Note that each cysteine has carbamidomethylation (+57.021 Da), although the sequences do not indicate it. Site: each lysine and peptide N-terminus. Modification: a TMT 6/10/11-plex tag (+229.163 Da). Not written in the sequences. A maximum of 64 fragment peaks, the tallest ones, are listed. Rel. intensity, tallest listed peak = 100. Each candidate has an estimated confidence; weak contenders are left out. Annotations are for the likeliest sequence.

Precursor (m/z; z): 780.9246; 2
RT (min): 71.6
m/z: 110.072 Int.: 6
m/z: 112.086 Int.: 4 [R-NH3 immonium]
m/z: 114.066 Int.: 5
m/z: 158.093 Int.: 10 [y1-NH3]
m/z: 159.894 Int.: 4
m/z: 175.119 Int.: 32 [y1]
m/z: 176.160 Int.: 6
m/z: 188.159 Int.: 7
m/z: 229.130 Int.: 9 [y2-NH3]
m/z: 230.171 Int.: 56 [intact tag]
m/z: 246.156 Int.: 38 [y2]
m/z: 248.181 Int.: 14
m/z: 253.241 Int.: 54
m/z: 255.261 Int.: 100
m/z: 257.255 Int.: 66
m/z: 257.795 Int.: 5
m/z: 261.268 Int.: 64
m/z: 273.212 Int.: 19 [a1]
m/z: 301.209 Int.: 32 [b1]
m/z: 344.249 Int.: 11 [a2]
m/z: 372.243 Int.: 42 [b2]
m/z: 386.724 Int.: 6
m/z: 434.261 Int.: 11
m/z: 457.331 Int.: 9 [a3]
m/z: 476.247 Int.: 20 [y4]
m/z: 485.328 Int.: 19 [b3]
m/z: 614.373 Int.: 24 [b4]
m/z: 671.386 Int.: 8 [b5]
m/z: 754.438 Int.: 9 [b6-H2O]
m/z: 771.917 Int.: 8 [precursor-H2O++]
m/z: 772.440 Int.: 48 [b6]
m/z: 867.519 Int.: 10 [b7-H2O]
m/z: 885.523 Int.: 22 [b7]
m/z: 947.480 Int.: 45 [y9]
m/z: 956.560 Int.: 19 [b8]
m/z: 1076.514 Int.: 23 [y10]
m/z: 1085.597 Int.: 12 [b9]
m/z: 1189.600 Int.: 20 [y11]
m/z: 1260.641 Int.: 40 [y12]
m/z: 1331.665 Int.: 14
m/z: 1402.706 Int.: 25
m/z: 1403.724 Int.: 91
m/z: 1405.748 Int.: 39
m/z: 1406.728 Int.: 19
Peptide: AALEGTLAETEAR
Match probability: 0.99
Modified residues: only the fixed ones | Chemical formula: C63[13C]4H114N17[15N]O24 | Theoretical neutral mass: 1559.8358 Da | Backbone bonds with an ion: 11 of 12 | Precursor neutral mass: 1559.835 Da

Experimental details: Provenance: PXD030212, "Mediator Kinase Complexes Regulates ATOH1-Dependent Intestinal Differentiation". Origin (species): Mus musculus. The sample: material: small intestinal organoids. The protease used was trypsin. Mass spectrometer used: Orbitrap Exploris 480.